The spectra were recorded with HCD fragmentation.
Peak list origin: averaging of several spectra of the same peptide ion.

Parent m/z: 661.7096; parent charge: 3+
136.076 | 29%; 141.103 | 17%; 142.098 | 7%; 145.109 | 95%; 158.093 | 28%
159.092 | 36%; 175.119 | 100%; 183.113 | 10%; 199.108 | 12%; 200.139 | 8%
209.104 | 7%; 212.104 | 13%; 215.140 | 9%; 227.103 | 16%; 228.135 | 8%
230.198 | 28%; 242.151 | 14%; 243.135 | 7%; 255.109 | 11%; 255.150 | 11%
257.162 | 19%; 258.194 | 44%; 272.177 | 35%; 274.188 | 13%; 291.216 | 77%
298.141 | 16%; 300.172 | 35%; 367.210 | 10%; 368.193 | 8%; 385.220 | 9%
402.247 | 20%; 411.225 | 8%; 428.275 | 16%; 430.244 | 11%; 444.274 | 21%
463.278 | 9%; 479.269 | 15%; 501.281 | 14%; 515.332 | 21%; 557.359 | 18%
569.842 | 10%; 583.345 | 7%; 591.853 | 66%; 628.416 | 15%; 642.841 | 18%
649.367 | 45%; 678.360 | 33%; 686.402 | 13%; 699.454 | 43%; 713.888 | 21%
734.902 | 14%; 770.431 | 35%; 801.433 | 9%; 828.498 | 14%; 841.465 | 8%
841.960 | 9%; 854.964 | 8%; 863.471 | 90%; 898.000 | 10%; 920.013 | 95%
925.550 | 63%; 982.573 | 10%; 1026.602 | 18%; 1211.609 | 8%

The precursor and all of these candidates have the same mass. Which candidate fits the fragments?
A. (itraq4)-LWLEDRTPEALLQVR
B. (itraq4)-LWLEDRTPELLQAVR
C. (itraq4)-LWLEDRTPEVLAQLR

Option: A; peptide: (itraq4)-LWLEDRTPEALLQVR. b and y ions that find a matching peak: 24 for A, 19 for B and 18 for C.

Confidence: 0.99
Assigned peaks: 175.12 = y1, 145.11 = whole tag, 863.47 = y14(2+), 591.85 = y10(2+), 925.55 = y8, 649.37 = y11(2+), 258.19 = b1, 699.45 = y6, 159.09 = imm(W), 300.17 = int(WL), 272.18 = int(WL-28), 770.43 = y13(2+), 678.36 = b10(2+), 230.20 = a1, 158.09 = y1-17, 713.89 = y12(2+), 515.33 = y4, 444.27 = b2, 402.25 = y3, 257.16 = y2-17, 642.84 = b9(2+), 1026.60 = y9, 557.36 = b3, 227.10 = int(PE), 298.14 = int(PEA), 628.42 = y5, 479.27 = b6(2+), 242.15 = int(LQ), 828.50 = y7, 734.90 = b11(2+), 274.19 = y2, 686.40 = b4, 199.11 = int(TP), 385.22 = y3-17, 801.43 = b5, 463.28 = y8(2+), 215.14 = int(LE-28), 411.23 = int(PEAL), 228.14 = int(QV), 200.14 = int(QV-28), 854.96 = y14-17(2+), 583.35 = y10-17(2+), 243.14 = int(LE)